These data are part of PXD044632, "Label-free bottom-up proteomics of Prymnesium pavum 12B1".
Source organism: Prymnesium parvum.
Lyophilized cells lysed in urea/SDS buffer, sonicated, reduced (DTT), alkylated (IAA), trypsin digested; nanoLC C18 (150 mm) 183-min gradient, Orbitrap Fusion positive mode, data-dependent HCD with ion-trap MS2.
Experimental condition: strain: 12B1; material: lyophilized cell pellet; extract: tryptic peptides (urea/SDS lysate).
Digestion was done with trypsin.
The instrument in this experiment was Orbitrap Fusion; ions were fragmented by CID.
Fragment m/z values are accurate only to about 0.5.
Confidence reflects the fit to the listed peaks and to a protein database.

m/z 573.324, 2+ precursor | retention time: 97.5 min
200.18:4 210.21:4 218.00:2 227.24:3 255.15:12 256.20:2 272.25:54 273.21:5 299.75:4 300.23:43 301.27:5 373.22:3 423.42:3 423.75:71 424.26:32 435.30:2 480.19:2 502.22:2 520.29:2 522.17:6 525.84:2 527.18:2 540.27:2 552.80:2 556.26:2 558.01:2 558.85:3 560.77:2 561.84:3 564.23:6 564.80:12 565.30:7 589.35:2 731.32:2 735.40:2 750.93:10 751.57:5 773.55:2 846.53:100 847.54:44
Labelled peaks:
272.25 a2
300.23 b2
423.75 y7^2+
435.30 y3
522.17 y4
846.53 y7
847.54 y7 iso1
Proposed peptide: WIPQVSFIR (confidence 90%)
Bond coverage: 3 of 8 | Neutral mass: 1144.633 Da | Order not fixed by the main ion series: W1-I2, P3-V5, F7-R9